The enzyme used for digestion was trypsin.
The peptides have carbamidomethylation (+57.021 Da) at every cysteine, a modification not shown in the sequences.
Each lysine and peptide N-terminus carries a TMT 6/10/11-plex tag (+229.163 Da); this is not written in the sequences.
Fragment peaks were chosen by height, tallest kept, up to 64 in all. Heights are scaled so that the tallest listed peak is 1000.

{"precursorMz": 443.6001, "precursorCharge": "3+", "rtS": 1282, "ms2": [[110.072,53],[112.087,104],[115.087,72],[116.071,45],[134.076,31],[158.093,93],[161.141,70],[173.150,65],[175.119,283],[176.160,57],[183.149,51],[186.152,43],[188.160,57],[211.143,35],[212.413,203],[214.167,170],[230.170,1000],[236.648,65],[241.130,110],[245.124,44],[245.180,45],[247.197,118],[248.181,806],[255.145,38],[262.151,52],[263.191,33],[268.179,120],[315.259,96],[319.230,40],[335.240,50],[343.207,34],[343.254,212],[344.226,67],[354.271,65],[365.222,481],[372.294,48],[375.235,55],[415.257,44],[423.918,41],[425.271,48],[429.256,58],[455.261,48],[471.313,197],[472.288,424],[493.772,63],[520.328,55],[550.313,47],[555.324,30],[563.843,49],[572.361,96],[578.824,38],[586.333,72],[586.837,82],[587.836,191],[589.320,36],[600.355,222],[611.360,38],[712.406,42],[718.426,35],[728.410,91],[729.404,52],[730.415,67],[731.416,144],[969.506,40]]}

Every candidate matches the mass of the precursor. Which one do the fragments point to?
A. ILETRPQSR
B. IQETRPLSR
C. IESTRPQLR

Best fit: B

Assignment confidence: 99%
Annotated peaks:
- imm. R-17, 112.087
- y1-17, 158.093
- y1, 175.119
- cleaved tag, 230.170
- y4^2, 236.648
- y2-17, 245.124
- y2, 262.151
- a1, 315.259
- b1, 343.254
- y6^2, 365.222
- y3, 375.235
- b5^2, 429.256
- y4-17, 455.261
- b2, 471.313
- y4, 472.288
- y8^2, 493.772
- a3, 572.361
- b3, 600.355
- y5-17, 611.360
- y6-17, 712.406
- y8-17, 969.506